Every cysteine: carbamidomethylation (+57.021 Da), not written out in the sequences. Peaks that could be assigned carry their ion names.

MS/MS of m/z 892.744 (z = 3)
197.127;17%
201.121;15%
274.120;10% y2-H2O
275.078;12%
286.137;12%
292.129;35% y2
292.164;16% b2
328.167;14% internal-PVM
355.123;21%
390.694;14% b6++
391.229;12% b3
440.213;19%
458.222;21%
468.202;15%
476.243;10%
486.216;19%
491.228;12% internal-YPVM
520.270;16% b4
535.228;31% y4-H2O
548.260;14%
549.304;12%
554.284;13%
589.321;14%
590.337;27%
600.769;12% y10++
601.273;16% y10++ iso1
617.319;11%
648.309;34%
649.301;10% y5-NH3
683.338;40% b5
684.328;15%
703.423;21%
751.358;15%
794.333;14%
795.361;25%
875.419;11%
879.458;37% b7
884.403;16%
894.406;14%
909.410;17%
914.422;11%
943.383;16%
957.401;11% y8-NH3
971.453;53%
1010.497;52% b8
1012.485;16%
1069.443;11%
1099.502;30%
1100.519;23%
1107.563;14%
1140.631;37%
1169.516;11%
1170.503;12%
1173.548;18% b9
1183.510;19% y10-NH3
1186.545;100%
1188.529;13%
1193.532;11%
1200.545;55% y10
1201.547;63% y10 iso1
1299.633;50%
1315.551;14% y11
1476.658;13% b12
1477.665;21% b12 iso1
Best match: YKVEYPVMYSTDPENGHIFNCI (prob. 0.99)
Mods: only the fixed ones | Molecular formula: C121H174N28O37S2 | Calculated monoisotopic mass: 2675.2036 Da | Explained intensity: 39% | Bond coverage: 11 of 21 | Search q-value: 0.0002 | Neutral mass: 2675.210 Da | Cleavage: one end was not made by the enzyme | Order not fixed by the main ion series: Y1-K2, S10-T11, P13-N20, C21-I22

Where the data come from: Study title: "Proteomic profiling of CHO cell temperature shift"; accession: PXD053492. Origin (species): Cricetulus griseus. Recorded for this sample: strain: CHO-K1 (monoclonal antibody producing); material: cells; medium: SFM-II; treatment: temperature shift to 31 °C. The peptides result from digestion with trypsin. Instrument: Orbitrap Eclipse, HCD.